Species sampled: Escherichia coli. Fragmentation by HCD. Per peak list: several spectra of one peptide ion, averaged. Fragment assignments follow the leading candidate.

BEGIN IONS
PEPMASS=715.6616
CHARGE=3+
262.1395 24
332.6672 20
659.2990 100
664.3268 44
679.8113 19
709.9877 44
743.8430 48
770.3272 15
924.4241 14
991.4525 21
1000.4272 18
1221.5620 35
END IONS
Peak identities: y2 at 262.1395, y6 at 659.2990, y8 at 924.4241, b5 at 664.3268, b5²⁺ at 332.6672, b10 at 1221.5620, b11²⁺ at 679.8113, b12²⁺ at 743.8430, y7-NH3 at 770.3272, precursor-NH3³⁺ at 709.9877
Likeliest peptide: RHNQQPTETEHQPGNEDK
Estimated confidence: 90%
Mods: none | Elemental formula: C86H133N31O34 | Monoisotopic mass: 2143.9631 Da | Bonds covered: 5 of 17 | Taxon: Escherichia coli | Residues the ladder does not order: R1-Q5, P6-E10, P13-E16, D17-K18